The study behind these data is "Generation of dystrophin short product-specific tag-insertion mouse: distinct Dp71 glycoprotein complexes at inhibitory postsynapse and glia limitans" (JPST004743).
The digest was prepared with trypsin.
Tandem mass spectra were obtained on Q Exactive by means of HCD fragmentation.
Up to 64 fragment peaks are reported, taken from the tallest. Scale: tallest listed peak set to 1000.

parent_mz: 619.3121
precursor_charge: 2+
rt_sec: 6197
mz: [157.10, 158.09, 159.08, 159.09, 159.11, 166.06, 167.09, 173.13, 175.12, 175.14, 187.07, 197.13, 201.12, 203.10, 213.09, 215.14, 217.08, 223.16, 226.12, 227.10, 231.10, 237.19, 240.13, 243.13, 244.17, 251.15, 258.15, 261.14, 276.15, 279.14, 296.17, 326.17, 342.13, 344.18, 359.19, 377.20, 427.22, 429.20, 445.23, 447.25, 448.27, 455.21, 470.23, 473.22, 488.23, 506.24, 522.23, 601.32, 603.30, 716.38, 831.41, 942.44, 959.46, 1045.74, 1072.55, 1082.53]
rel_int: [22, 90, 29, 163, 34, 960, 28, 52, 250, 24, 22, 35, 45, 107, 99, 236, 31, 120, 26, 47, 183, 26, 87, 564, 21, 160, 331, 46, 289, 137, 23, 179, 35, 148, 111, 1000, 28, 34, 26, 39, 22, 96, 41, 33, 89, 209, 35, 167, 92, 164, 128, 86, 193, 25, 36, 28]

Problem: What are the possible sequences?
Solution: [Formyl]-HIQDLNWQR
Match confidence: 85%
Close rivals: other (prob. 15%)

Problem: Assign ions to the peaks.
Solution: y1-NH3 (158.09), Imm-W (159.09), b1 (166.06), y1 (175.12), a2 (251.15), b2-H2O (261.14), b2 (279.14), b4 (522.23), y4 (603.30), y5 (716.38), y6 (831.41), y7-NH3 (942.44), y7 (959.46), y8 (1072.55)

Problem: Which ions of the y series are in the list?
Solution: y1, y4, y5, y6, y7 and y8.

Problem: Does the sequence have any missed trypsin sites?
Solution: No missed cleavages.